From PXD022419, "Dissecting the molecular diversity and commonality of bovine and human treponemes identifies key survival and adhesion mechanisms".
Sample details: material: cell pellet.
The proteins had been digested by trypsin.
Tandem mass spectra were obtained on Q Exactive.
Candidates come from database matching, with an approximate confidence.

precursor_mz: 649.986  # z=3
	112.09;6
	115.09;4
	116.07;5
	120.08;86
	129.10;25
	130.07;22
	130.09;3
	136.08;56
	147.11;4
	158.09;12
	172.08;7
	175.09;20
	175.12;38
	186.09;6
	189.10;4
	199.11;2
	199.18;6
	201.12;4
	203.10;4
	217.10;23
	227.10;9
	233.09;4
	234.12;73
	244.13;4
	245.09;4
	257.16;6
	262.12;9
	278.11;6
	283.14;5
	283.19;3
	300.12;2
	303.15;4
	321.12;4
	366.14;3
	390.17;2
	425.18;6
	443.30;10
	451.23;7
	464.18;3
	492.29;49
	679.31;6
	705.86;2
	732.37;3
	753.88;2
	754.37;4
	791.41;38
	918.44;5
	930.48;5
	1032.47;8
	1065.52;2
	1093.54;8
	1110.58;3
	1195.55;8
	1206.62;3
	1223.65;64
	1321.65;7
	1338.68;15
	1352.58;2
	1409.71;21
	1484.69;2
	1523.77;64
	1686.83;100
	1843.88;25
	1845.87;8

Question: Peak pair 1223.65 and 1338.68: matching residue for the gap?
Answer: gap=115.03; residue=aspartate (D); residue mass=115.03

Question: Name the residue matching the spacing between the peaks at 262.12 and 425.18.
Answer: Difference 163.06, in line with tyrosine (Y) (residue mass 163.06).

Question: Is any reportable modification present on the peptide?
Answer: Negative.

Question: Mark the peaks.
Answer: 112.09 imm. R-NH3; 120.08 imm. F; 136.08 imm. Y; 158.09 y1-NH3; 175.12 y1; 186.09 int NA; 234.12 a2; 245.09 b2-NH3; 257.16 y2-NH3; 262.12 b2; 278.11 int YN; 300.12 int PSD; 425.18 b3; 464.18 int YNAD; 492.29 y4; 753.88 y13-NH3++; 791.41 y7; 930.48 y8-NH3; 1093.54 y9-NH3; 1110.58 y9; 1206.62 y10-NH3; 1223.65 y10; 1321.65 y11-NH3; 1338.68 y11; 1409.71 y12; 1523.77 y13; 1686.83 y14

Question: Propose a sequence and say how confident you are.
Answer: NFYNADLYRPSDFAVR (confidence 99%)